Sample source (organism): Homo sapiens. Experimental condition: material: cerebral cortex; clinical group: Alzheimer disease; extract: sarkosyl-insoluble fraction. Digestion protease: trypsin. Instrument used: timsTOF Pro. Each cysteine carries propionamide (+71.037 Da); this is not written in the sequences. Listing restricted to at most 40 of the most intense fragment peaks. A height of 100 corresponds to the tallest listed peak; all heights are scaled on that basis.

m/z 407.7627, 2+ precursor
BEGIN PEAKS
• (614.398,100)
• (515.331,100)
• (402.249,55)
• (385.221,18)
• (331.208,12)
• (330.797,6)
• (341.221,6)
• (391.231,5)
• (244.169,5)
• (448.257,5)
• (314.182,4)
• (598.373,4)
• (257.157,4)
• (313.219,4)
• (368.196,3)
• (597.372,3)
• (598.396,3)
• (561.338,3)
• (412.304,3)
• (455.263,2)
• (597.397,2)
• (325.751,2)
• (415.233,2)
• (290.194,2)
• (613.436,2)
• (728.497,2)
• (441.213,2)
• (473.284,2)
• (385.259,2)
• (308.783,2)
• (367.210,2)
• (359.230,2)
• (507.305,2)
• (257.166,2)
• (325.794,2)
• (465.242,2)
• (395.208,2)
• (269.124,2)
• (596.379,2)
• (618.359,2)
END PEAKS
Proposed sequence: SLVIAGVR
Chance of being right: 99%
PTMs: none; Calculated monoisotopic mass: 813.5072 Da; Precursor error: +4.4 ppm; Bond coverage: 4 of 7; Organism: Homo sapiens; Order taken from the database: S1-L2, G6-R8
Assigned peaks: y3 at 331.208; y4 at 402.249; y5 at 515.331; y6 at 614.398; y2-NH3 at 257.157; y3-NH3 at 314.182; y4-NH3 at 385.221; y6-NH3 at 597.372; int(VIAG) at 341.221